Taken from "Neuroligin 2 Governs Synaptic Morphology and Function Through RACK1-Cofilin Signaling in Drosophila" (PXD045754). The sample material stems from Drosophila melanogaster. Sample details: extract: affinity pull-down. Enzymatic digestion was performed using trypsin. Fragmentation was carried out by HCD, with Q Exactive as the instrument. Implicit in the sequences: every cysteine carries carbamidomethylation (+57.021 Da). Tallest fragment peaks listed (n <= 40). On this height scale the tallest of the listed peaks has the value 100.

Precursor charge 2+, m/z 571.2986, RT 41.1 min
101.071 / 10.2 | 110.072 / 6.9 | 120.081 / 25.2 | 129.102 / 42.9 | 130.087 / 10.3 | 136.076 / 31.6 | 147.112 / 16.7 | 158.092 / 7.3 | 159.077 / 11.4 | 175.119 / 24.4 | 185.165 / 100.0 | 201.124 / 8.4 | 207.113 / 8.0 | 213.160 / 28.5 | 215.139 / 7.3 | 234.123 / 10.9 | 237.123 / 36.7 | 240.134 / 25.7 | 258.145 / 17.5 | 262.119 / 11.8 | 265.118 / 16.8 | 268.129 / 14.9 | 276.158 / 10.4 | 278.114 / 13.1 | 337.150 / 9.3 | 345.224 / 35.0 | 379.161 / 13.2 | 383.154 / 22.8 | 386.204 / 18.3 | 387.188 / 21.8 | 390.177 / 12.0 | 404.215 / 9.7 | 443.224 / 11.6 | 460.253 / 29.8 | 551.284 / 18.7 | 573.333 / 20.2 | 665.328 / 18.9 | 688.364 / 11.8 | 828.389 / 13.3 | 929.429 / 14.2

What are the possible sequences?
VLTYNFQEK
Posterior probability: 0.99
Alternative assignments: none

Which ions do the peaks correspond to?
ion	m/z
a2+	185.165
y1-H2O+	129.102
internal-TY-CO	237.123
imm. Y	136.076
b2+	213.160
imm. F	120.081
y3-NH3+	387.188
y5+	665.328
y4+	551.284
y3-H2O+	386.204
y2-H2O+	258.145
internal-TY	265.118
y1+	147.112
y7+	929.429
y6+	828.389
internal-TYN	379.161
internal-YN	278.114
internal-NFQ	390.177
internal-NF	262.119
internal-NF-CO	234.123
y2+	276.158
y1-NH3+	130.087
imm. Q	101.071
y3+	404.215
internal-LT	215.139

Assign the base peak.
The peak at m/z 185.165 belongs to a2+, i.e. the first 2 residues (VL), charge 1+, minus CO.

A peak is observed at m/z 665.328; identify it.
mz=665.328; ion=y5+; description=the last 5 residues (NFQEK), charge 1+

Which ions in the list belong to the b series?
b2.

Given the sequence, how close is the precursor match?
Error +1.0 ppm vs. calculated m/z 571.2980.